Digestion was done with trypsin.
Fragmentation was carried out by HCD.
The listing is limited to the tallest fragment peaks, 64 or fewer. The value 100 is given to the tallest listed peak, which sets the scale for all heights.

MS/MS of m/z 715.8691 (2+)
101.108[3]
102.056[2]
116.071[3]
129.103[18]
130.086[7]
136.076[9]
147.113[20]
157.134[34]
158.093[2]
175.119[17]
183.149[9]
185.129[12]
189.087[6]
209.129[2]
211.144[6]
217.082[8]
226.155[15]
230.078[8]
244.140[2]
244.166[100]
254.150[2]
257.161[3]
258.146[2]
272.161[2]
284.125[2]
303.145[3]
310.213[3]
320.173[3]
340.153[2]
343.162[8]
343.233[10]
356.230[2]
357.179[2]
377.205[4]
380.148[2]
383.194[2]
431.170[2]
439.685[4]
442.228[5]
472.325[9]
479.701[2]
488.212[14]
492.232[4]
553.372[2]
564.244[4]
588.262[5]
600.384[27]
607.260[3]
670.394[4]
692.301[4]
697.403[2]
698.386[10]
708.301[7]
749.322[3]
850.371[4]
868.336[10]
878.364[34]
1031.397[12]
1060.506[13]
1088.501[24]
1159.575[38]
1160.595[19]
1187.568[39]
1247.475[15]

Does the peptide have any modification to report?
No.

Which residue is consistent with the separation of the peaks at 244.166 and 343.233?
Spacing 99.067 -> valine (V), residue mass 99.068.

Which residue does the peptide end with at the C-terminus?
K, that is, lysine.

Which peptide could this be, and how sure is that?
YRDEQGEPIVPK (99%)

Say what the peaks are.
244.166,y2
1187.568,b10
1159.575,a10
878.364,b7
1088.501,b9
147.113,y1
129.103,y1-H2O
226.155,y2-H2O
488.212,b8++
1060.506,a9
343.233,y3
183.149,int PI-CO
136.076,imm(Y)
130.086,y1-NH3
211.144,int PI
850.371,a7
439.685,b7++
692.301,b5
564.244,b4
303.145,b2-NH3
749.322,b6
320.173,b2
310.213,int PIV
101.108,imm(K)
553.372,y5
102.056,imm(E)
284.125,int GEP
479.701,b8-NH3++
431.170,b7-NH3++